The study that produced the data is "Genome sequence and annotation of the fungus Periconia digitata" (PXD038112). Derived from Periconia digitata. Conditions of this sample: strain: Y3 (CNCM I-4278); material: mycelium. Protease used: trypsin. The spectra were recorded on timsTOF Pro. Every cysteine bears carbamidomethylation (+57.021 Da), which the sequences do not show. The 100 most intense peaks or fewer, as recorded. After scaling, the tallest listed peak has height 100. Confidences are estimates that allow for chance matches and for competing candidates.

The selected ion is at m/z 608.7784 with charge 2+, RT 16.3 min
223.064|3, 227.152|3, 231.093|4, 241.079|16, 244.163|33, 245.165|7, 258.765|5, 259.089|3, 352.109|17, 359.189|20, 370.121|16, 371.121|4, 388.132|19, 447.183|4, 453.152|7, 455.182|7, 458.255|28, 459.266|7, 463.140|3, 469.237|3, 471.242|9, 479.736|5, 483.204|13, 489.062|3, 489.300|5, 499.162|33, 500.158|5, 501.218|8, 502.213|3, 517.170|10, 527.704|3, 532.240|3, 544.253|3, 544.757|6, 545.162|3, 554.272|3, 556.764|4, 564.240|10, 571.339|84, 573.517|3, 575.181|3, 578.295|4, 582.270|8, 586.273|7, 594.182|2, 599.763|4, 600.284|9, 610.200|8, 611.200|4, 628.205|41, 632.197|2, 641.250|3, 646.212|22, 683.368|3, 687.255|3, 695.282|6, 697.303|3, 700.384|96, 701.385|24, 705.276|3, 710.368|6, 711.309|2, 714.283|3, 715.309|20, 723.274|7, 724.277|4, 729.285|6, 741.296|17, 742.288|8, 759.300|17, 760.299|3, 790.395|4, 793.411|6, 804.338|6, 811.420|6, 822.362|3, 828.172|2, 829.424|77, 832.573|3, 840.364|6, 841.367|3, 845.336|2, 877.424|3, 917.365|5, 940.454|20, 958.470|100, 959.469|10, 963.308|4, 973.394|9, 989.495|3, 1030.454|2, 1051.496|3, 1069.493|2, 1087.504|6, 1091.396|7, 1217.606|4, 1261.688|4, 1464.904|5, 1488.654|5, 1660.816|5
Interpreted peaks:
- a2, 231.093
- b2-18, 241.079
- y2, 244.163
- y2 isotope, 245.165
- b2, 259.089
- y3, 359.189
- b3-18, 370.121
- b3-18 isotope, 371.121
- b3, 388.132
- y4, 458.255
- internal-EELV, 471.242
- y8^2, 479.736
- b4-18, 499.162
- internal-EEEL, 501.218
- b4, 517.170
- y9^2, 544.253
- y5, 571.339
- precursor-18^2, 599.763
- b5-18, 628.205
- b5, 646.212
- y6, 700.384
- y6 isotope, 701.385
- b6-18, 741.296
- b6, 759.300
- b6 isotope, 760.299
- y7-18, 811.420
- y7, 829.424
- b7-18, 840.364
- b7-18 isotope, 841.367
- y8-18, 940.454
- y8, 958.470
- y8 isotope, 959.469
- b8, 973.394
- y9-18, 1069.493
- y9, 1087.504
Top hit: EEEEELVDPK
Match probability: 0.99
Precursor error: -6.9 ppm | Explained intensity: 70% | Bond coverage: 8 of 9 | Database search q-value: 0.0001 | Precursor neutral mass: 1215.542 Da | Cleavage: one end was not made by the enzyme | Residues whose order the peaks leave open: P9-K10